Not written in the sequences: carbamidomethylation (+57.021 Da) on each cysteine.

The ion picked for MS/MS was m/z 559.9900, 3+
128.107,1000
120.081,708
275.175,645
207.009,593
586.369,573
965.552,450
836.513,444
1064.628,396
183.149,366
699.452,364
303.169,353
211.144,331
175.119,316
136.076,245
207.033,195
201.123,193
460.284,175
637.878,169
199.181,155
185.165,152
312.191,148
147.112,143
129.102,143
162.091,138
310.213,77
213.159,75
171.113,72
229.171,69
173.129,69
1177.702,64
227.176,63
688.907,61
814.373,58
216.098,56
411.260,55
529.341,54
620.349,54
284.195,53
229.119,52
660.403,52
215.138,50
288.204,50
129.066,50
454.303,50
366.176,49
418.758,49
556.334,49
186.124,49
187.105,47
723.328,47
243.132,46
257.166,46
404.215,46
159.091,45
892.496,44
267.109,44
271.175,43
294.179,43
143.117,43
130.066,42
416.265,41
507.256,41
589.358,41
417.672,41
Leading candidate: [Acetyl]-IFTPIVEHLGLQIR
Chance of being right: 99%
Molecular formula: C79H128N20O20
Error: -7.9 ppm
From protein: RNA-binding protein PNO1 (PNO1, Q9NRX1)
Position in protein: 95-108
Order taken from the database: I1-F2
Fragment ions:
ion	m/z
Imm-F	120.081
a1	128.107
internal LG-CO	143.117
internal LG	171.113
y1	175.119
internal PI-CO	183.149
internal IV-CO	185.165
internal VE-CO	201.123
internal PI	211.144
internal IV	213.159
internal VE	229.119
internal EH	267.109
y2-NH3	271.175
a2	275.175
internal LGL	284.195
y2	288.204
internal TPI-H2O	294.179
b2	303.169
internal PIV	310.213
internal TPI	312.191
internal VEH	366.176
b3	404.215
internal TPIV	411.260
y3	416.265
y7++	418.758
y4	529.341
y5	586.369
y10++	589.358
y11++	637.878
y6	699.452
y7	836.513
y8	965.552
y9	1064.628
y10	1177.702

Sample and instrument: The biological source of the sample is Homo sapiens. The protease used was trypsin. Fragmentation was done with HCD.